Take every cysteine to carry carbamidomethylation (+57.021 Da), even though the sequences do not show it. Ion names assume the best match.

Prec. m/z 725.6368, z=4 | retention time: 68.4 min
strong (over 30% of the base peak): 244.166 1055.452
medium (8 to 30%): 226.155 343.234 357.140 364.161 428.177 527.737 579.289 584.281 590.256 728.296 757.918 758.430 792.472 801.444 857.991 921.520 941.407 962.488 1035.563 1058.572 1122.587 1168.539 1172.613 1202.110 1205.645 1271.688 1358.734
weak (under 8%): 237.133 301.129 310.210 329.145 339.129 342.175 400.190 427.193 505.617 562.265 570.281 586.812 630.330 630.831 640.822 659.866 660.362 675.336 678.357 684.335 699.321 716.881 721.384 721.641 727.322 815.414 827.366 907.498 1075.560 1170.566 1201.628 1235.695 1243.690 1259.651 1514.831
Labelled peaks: [(244.166, "y2"), (343.234, "y3"), (792.472, "y7"), (921.520, "y8"), (1058.572, "y9"), (1205.645, "y10"), (659.866, "y11²⁺"), (1514.831, "y13"), (757.918, "y13²⁺"), (505.617, "y13³⁺"), (801.444, "y14²⁺"), (857.991, "y15²⁺"), (226.155, "y2-H2O"), (357.140, "b4-NH3"), (427.193, "b5-H2O"), (428.177, "b5-NH3"), (590.256, "b6-H2O"), (727.322, "b7-H2O"), (728.296, "b7-NH3"), (364.161, "b7-H2O²⁺"), (827.366, "b8-NH3"), (941.407, "b9-NH3"), (1055.452, "b10-NH3"), (527.737, "b10-H2O²⁺"), (1168.539, "b11-NH3"), (584.281, "b11-H2O²⁺"), (640.822, "b12-H2O²⁺"), (684.335, "b13-H2O²⁺"), (1201.628, "b22-H2O²⁺"), (1202.110, "b22-NH3²⁺"), (721.384, "prec-NH3⁴⁺"), (237.133, "int(HV)"), (301.129, "int(YH)"), (310.210, "int(PVL)"), (342.175, "int(NNL)"), (660.362, "y11²⁺ M+1"), (721.641, "prec-NH3⁴⁺ M+1")]
Candidate sequences:
#1 QSSAAYHVNNLLSPVLFHEALQHVPK, 0.90
Mods: none
Elemental formula: C132H203N37O37
Mass error: +1.4 ppm
Intensity explained: 71%
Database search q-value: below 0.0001
Stretches of unproven order: Q1-L11, P14-V15, A20-H23, P25-K26

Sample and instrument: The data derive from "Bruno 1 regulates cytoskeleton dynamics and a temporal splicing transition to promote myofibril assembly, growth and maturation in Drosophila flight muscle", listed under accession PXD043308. The sample analysed here came from Drosophila melanogaster. The enzyme used for digestion was trypsin. The peptide ions were fragmented by HCD; the mass spectrometer was Q Exactive HF.